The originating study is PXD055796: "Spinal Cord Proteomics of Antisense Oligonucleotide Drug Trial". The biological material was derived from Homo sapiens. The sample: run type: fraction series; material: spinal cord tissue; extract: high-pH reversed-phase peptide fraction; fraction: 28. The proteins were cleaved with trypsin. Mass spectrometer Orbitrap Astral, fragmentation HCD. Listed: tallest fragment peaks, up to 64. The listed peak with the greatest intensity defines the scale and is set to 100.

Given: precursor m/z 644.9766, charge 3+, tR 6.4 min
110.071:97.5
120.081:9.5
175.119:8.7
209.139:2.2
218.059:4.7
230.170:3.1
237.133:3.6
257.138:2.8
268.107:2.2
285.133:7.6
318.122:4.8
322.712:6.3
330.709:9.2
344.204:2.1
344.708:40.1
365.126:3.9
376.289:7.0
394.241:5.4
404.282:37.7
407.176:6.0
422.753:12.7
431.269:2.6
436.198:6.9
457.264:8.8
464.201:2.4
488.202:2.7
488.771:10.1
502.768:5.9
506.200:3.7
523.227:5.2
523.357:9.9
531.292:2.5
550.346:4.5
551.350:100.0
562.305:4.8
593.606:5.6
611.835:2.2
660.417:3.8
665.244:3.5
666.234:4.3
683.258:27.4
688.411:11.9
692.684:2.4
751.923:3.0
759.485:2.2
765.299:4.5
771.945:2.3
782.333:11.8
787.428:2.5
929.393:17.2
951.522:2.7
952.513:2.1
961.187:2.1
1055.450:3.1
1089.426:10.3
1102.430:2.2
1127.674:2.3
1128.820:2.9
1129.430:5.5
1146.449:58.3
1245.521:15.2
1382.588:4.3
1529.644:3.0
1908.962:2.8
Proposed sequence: [+304.2071]-VFHVGC[+57.0215]FVC[+57.0215]STC[+57.0215]R (0.99)
Elemental formula: C77[13C]7H130N22[15N]2O22S3; Matched intensity: 85%; Bond coverage: 11 of 12; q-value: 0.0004; Organism: Homo sapiens
Identified fragments: 551.350 -> b2, 110.071 -> imm(H), 1146.449 -> y9, 344.708 -> b3^2+, 404.282 -> b1, 683.258 -> y5, 929.393 -> y7, 1245.521 -> y10, 422.753 -> b5^2+, 688.411 -> b3, 782.333 -> y6, 1089.426 -> y8, 523.357 -> a2, 120.081 -> imm(F), 175.119 -> y1, 285.133 -> internal FH, 376.289 -> a1, 436.198 -> y3, 407.176 -> internal C[+57.0215]FV, 502.768 -> b6^2+, 1129.430 -> y9-NH3, 394.241 -> b4^2+, 523.227 -> y4, 318.122 -> y2-NH3, 218.059 -> internal GC[+57.0215], 765.299 -> y6-NH3, 1382.588 -> y11, 666.234 -> y5-NH3, 365.126 -> internal GC[+57.0215]F, 660.417 -> a3, 506.200 -> y4-NH3, 237.133 -> internal HV, 665.244 -> y5-H2O, 1529.644 -> y12, 257.138 -> internal FH-CO, 209.139 -> internal HV-CO